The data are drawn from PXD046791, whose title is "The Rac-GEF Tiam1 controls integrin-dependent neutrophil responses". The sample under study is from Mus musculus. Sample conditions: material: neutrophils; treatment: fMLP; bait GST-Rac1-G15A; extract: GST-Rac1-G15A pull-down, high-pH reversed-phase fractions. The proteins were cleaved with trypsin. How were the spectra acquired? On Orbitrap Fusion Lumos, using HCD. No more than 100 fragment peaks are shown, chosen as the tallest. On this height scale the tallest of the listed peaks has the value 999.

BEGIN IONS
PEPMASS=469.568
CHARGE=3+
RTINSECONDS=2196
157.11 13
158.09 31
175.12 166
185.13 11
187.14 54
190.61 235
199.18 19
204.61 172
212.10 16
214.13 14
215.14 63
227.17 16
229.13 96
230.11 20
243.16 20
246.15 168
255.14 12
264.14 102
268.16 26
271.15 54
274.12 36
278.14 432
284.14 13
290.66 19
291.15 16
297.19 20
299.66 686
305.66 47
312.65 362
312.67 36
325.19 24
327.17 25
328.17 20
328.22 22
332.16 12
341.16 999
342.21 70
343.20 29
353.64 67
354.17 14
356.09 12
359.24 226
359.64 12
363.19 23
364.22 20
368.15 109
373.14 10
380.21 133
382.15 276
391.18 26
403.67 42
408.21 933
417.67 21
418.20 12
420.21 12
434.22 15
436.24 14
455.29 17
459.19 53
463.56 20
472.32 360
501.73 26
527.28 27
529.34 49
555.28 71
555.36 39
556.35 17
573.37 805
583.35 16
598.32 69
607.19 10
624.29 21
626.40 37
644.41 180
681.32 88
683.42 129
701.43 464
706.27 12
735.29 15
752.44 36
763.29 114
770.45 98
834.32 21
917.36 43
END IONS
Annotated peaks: 175.12 is y1 | 246.15 is y2 | 359.24 is y3 | 472.32 is y4 | 573.37 is y5 | 644.41 is y6 | 701.43 is y7 | 214.13 is b2 | 271.15 is b3 | 408.21 is b4 | 204.61 is b4^2 | 555.28 is b5 | 278.14 is b5^2 | 706.27 is b6 | 353.64 is b6^2 | 763.29 is b7 | 382.15 is b7^2 | 834.32 is b8 | 417.67 is b8^2 | 157.11 is y1-18 | 158.09 is y1-17 | 229.13 is y2-17 | 342.21 is y3-17 | 455.29 is y4-17 | 555.36 is y5-18 | 626.40 is y6-18 | 683.42 is y7-18 | 418.20 is y8-17^2 | 391.18 is b4-17 | 373.14 is b7-18^2 | 917.36 is b9-18 | 459.19 is b9-18^2 | 243.16 is a3 | 380.21 is a4 | 527.28 is a5 | 735.29 is a7 | 463.56 is precursor-18^3 | 185.13 is int IA | 187.14 is int TL-28 | 199.18 is int LI-28 | 212.10 is int GAT-18 | 215.14 is int TL | 227.17 is int LI | 230.11 is int GAT | 328.22 is int TLI | 343.20 is int GATL | 356.09 is int FC(triox)G
Possible sequences:
  RGGHFC(triox)GATLIAR (probable, 90%)
PTMs: trioxidation on C6 | Chemical formula: C58H95N21O18S | Calculated monoisotopic mass: 1405.6885 Da | Bond coverage: 11 of 12 | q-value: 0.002 | Observed mass: 1405.682 Da